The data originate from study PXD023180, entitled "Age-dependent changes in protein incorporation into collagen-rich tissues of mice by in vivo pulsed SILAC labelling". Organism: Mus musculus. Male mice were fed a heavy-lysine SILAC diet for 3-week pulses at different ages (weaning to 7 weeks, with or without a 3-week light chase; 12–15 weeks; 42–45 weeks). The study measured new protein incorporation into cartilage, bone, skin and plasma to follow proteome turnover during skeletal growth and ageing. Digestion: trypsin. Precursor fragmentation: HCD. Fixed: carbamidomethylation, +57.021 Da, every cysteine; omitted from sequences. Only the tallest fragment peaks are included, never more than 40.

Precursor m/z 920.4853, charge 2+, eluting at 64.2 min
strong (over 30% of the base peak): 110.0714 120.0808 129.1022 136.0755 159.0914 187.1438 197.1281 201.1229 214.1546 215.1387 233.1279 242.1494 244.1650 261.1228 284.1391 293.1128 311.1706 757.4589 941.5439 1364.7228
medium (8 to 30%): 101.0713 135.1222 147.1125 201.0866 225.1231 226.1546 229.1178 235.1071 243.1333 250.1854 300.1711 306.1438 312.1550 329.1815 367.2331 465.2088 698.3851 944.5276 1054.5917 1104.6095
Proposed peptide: QLSFPYYPSPGVLFPK, 99%
PTMs: none
Calculated monoisotopic mass: 1838.9607 Da
Mass error: -2.5 ppm
Matched intensity: 64%
Bonds covered: 8 of 15
Taxon: Mus musculus
Termini: one end was not made by the enzyme
Order not fixed by the main ion series: Q1-L2, P5-Y6, P8-S9, P10-F14
Identified fragments:
* 147.1125 = y1
* 244.1650 = y2
* 757.4589 = y7
* 941.5439 = y9
* 1104.6095 = y10
* 1364.7228 = y12
* 242.1494 = b2
* 329.1815 = b3
* 129.1022 = y1-H2O
* 226.1546 = y2-H2O
* 225.1231 = b2-NH3
* 311.1706 = b3-H2O
* 312.1550 = b3-NH3
* 101.0713 = a1
* 214.1546 = a2
* 201.1229 = int(LS)
* 233.1279 = int(PY-CO)
* 235.1071 = int(SF)
* 261.1228 = int(PY)
* 367.2331 = int(PGVL)
* 120.0808 = F immonium
* 136.0755 = Y immonium